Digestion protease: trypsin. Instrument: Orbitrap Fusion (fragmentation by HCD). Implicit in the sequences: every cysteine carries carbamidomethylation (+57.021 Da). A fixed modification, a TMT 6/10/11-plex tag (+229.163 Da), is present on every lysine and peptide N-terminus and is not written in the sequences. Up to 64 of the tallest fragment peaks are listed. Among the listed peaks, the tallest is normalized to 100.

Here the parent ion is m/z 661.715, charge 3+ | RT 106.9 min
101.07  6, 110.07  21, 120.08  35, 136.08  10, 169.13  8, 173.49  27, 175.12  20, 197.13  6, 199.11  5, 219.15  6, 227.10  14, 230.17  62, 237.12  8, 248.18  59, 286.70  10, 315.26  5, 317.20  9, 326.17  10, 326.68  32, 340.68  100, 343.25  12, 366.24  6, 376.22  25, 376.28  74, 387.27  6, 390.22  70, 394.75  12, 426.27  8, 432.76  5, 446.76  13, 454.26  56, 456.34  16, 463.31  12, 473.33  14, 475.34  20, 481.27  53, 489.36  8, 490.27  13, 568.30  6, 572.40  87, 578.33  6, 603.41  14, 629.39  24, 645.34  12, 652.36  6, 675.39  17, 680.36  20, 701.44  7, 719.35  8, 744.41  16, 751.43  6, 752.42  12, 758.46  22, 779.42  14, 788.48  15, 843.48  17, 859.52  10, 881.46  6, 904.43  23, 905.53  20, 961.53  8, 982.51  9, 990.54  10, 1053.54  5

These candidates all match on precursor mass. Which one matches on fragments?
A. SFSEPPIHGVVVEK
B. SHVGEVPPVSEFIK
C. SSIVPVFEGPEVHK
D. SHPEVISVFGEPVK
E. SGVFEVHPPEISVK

Result: D, SHPEVISVFGEPVK. The matched b and y ions number 3 for A, 4 for B, 2 for C, 15 for D and 3 for E.

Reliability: 0.99
Fragment ions:
376.28	y1+
475.34	y2+
572.40	y3+
286.70	y3++
701.44	y4+
758.46	y5+
905.53	y6+
317.20	b1+
454.26	b2+
680.36	b4+
340.68	b4++
779.42	b5+
390.22	b5++
446.76	b6++
490.27	b7++
961.53	b7-H2O+
481.27	b7-H2O++
426.27	a2+
652.36	a4+
751.43	a5+
169.13	int(PV-CO)
197.13	int(PV)
199.11	int(PE-CO)
227.10	int(PE)
326.17	int(PEV)
110.07	H immonium
120.08	F immonium
230.17	tag ion
Apparently also in the isolation window: LLFQGAAATEAIQQHR, 3+, precursor 661.70. Ions: y1+ 175.12, b2+ 456.34, y4+ 568.30, b3+ 603.41, y6+ 752.42, b5+ 788.48, b6+ 859.52, y7+ 881.46, y8+ 982.51, y9+ 1053.54